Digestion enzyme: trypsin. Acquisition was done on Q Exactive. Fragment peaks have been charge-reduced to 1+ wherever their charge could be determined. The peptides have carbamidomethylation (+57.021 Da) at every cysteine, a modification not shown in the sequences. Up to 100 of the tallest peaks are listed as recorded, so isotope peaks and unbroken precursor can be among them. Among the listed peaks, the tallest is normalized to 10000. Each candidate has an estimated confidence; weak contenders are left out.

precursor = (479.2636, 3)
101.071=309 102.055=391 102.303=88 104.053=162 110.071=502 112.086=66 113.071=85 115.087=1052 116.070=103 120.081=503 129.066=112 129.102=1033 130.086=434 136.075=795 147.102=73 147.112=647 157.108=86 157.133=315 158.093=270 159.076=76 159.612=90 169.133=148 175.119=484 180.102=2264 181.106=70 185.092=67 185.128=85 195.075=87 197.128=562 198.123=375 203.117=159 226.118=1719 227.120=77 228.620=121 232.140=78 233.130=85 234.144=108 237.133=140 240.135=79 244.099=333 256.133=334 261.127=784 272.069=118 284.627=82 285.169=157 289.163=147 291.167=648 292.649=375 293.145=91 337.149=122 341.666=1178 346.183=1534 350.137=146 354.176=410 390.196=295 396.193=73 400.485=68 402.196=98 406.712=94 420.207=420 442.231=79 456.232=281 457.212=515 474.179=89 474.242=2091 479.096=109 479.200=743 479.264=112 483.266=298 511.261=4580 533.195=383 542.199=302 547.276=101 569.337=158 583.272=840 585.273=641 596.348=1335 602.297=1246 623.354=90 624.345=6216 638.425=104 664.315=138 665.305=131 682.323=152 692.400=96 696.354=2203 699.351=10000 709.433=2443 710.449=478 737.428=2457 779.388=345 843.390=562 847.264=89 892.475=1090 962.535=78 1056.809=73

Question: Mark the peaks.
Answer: y7 (699.351), b6 (624.345), b5 (511.261), b7 (737.428), a7 (709.433), y5 (474.242), int. PQ (226.118), y4 (346.183), a6 (596.348), y6 (602.297), y7-NH3^2 (341.666), y6-NH3 (585.273), y5-NH3 (457.212), y1 (175.119), int. PQQ (354.176), immonium E (102.055), int. PQ-CO (198.123), b5^2 (256.133), immonium Q (101.071), a5 (483.266), y1-NH3 (158.093), b3 (285.169), y7-NH3 (682.323), y3 (289.163), int. AG (129.066), prec^3 (479.264), y1-H2O (157.108), b9 (962.535), y2 (232.140), int. PQ iso1 (227.120), immonium R-NH3 (112.086)

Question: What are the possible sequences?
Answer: RAGPELLPQQGGGR (prob. 99%)